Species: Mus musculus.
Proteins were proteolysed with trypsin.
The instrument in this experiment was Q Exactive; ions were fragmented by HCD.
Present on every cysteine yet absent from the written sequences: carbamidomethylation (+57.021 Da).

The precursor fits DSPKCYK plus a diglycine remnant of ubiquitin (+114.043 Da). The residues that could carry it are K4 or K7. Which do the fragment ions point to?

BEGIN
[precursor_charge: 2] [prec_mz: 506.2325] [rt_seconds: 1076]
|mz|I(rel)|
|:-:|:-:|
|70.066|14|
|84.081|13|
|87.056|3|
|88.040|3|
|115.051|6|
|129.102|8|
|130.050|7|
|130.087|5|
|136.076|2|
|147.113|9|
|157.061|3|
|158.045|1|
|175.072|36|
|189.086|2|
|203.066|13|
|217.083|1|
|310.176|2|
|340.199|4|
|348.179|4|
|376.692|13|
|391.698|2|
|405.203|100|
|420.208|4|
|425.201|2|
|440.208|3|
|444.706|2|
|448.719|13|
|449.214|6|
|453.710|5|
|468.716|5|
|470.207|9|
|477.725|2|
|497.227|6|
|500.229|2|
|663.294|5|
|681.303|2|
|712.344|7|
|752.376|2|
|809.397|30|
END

A modification at K4 accounts for y1 at 147.113, y2 at 310.176 and y3 at 470.207, whereas one at K7 does not. The answer is K4, corresponding to DSPK(gg)CYK.

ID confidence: 99%
Identified fragments: 147.113 = y1 +K; 310.176 = y2 +Y; 470.207 = y3 +C; 712.344 = y4 +K(gg); 809.397 = y5 +P; 405.203 = y5++; 448.719 = y6++ +S; 203.066 = b2 +DS; 129.102 = y1-H2O; 130.087 = y1-NH3; 440.208 = y6-NH3++; 88.040 = a1; 175.072 = a2; 497.227 = p-H2O++; 340.199 = internal-PK(gg); 500.229 = internal-PK(gg)C; 663.294 = internal-PK(gg)CY; 70.066 = immonium P; 84.081 = immonium K-NH3; 136.076 = immonium Y